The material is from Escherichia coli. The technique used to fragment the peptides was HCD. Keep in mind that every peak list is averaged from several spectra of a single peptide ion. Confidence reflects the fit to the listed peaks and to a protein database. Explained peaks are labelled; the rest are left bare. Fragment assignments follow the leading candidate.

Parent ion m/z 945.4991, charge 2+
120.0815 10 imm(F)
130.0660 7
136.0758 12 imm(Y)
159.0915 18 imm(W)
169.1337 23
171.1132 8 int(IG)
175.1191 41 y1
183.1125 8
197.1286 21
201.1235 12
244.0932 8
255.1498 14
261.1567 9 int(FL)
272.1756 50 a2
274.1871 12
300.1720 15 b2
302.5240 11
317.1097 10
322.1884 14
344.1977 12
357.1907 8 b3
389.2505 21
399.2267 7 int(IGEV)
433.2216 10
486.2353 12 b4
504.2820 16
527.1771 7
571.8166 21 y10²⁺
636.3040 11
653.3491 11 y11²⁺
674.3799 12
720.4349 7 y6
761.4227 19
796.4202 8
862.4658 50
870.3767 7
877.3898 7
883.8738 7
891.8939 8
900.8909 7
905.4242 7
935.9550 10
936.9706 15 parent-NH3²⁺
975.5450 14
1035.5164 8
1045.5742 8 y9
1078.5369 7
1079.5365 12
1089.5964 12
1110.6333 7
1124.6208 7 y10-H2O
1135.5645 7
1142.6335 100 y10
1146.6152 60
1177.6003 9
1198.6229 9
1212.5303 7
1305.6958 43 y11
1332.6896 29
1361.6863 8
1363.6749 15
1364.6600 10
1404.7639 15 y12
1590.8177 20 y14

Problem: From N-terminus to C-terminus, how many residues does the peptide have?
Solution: Peptide length = 16 residues.

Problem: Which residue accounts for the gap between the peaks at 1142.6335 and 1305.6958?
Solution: Delta = 163.0623; match: tyrosine (Y) (residue mass 163.0633).

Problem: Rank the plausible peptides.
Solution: WIGEVYPTSHFLTIAR
Probability correct: 0.99

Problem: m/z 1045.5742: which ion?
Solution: Peak m/z 1045.5742 -> y9: the last 9 residues (TSHFLTIAR), charge 1+.

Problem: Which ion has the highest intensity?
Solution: m/z: 1142.6335 | Ion: y10 | Description: the last 10 residues (PTSHFLTIAR), charge 1+

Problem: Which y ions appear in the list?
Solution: y1, y6, y9, y10, y11, y12 and y14.

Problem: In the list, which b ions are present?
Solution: b2, b3 and b4.